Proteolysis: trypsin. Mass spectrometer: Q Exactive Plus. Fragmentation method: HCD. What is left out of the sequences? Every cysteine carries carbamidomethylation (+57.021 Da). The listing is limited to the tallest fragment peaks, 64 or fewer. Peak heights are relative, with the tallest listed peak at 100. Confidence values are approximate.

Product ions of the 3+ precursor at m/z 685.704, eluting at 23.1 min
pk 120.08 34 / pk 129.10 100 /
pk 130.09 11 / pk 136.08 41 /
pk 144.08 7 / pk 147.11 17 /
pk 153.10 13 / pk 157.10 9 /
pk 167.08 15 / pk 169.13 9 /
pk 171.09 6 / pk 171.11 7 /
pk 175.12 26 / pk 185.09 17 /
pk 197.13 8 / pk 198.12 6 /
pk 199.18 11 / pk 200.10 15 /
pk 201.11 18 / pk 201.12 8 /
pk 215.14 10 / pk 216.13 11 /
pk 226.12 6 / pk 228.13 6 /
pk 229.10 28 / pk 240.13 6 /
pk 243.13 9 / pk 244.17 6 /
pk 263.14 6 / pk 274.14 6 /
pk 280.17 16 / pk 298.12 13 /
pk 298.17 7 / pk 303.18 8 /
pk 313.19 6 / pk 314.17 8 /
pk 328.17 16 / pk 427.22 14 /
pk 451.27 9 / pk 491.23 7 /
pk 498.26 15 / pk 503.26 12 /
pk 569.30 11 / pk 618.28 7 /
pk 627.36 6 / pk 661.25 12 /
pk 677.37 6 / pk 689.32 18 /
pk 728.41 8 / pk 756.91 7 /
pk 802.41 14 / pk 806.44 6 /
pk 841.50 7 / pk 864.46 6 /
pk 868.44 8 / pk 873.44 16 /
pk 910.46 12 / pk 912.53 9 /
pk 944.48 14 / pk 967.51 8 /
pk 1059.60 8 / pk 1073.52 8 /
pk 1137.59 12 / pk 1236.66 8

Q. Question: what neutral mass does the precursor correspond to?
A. Multiplying (m/z − 1.00728) by 3 gives a neutral mass of 2054.090 Da.

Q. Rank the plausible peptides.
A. SKPMVYLVNLSEKDYIR, 0.99

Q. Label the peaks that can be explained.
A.
136.08	imm(Y)
157.10	b3++
175.12	y1
198.12	b2-H2O
216.13	b2
313.19	b3
328.17	internal PMV
451.27	y3
491.23	internal PMVY
569.30	y9++
677.37	y5-NH3
756.91	y12++
806.44	y13++
910.46	y7
1137.59	y9
1236.66	y10

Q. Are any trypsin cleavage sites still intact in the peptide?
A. 1 missed: after K13.